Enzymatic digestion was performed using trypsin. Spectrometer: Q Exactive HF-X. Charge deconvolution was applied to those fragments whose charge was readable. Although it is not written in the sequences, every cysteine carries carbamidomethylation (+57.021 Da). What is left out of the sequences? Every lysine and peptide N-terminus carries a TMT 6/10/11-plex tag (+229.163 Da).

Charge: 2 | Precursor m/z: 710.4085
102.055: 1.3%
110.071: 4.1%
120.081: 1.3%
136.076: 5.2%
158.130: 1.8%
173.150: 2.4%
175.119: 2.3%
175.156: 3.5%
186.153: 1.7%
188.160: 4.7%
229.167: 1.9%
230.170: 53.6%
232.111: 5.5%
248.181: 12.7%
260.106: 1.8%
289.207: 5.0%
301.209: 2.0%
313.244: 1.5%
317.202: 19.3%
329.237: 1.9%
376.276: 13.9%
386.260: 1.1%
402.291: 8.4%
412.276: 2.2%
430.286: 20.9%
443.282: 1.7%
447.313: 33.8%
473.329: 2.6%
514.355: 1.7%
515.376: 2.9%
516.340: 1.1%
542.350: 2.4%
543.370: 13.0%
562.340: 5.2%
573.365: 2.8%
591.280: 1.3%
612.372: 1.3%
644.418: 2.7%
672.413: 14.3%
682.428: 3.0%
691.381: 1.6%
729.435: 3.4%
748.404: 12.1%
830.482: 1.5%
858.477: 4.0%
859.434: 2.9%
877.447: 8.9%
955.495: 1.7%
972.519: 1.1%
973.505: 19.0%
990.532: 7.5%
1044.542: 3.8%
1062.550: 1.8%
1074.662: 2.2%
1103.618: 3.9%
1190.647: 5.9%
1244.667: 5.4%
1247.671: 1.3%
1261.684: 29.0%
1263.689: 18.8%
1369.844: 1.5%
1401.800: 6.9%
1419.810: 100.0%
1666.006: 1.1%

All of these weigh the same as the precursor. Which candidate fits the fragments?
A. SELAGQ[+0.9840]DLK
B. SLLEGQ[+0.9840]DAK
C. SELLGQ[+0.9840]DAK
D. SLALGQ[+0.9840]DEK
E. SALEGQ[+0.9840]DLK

Chosen: B (SLLEGQ[+0.9840]DAK). Matched ions (b and y): 4 for A, 16 for B, 12 for C, 6 for D and 4 for E.

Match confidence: 99%
Marked peaks: 376.276 = y1, 447.313 = y2, 562.340 = y3, 691.381 = y4, 748.404 = y5, 877.447 = y6, 990.532 = y7, 1103.618 = y8, 317.202 = b1, 430.286 = b2, 543.370 = b3, 672.413 = b4, 729.435 = b5, 858.477 = b6, 973.505 = b7, 1044.542 = b8, 859.434 = y6-18, 972.519 = y7-18, 412.276 = b2-18, 955.495 = b7-18, 289.207 = a1, 402.291 = a2, 515.376 = a3, 644.418 = a4, 830.482 = a6, 1419.810 = precursor, 102.055 = immonium E, 230.170 = intact tag